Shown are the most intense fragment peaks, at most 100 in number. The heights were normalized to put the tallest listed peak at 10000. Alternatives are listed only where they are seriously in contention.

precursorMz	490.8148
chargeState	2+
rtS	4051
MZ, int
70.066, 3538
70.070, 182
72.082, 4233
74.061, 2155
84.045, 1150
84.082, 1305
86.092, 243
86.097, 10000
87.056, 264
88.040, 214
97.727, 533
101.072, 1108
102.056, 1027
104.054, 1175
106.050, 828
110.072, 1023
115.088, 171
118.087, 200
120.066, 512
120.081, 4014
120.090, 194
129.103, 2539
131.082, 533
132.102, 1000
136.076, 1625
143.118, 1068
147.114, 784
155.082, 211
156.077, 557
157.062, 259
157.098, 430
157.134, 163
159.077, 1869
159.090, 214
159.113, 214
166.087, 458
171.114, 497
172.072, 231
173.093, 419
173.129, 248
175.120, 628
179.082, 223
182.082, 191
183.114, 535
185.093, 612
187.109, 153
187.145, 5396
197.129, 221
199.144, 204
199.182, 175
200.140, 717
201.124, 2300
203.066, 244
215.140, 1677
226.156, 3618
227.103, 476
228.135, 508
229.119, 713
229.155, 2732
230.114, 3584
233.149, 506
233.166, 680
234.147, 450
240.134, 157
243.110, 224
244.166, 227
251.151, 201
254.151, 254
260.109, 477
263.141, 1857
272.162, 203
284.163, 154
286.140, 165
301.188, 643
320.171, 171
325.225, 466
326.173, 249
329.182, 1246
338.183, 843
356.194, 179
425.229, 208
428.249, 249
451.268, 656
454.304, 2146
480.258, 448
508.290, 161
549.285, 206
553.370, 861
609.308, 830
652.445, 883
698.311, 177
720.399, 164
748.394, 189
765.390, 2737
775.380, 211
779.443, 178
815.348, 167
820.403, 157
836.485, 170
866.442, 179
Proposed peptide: TGAVVVPKPI
Estimated probability: 99%
PTMs: none; Molecular formula: C46H81N11O12; Matched intensity: 41%; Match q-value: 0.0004; From protein: protein-ribulosamine 3-kinase (NEMVEDRAFT_v1g166358, A7S4K9); Protein positions: 74-83; Species: Nematostella vectensis
Ions assigned: 70.07 is immonium P | 72.08 is immonium V | 74.06 is a1 | 84.08 is immonium K-NH3 | 86.10 is immonium L/I | 131.08 is a2 | 132.10 is y1 | 159.08 is b2 | 228.14 is internal GAV | 229.16 is y2 | 230.11 is b3 | 301.19 is a4 | 325.23 is internal VPK | 329.18 is b4 | 428.25 is b5 | 454.30 is y4 | 553.37 is y5 | 652.45 is y6

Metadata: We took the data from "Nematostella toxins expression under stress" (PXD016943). Sample species: Nematostella vectensis. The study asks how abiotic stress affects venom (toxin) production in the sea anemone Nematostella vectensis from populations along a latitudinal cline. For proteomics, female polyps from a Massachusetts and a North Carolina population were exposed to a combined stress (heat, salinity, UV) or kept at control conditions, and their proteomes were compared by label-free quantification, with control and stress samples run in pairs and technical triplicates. The sample: material: whole polyps (3 females pooled); strain: North Carolina population; treatment: control (20 °C, normal conditions). Digestion: trypsin. The instrument in this experiment was Q Exactive; ions were fragmented by HCD.